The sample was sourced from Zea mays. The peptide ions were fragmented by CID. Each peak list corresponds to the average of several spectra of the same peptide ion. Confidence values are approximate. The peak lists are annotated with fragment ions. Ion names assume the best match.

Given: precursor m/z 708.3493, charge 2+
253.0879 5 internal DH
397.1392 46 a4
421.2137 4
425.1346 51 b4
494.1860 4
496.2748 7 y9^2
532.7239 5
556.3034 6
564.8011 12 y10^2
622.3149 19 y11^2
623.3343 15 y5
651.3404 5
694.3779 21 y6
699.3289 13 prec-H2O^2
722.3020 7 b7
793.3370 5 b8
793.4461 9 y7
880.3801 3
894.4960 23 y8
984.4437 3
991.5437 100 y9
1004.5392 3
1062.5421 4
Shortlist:
1. GDDHPTVASVYVR (99%)
Calculated mass: 1414.6841 Da
Matched intensity: 90%
Stretches of unproven order: G1-D2, S9-R13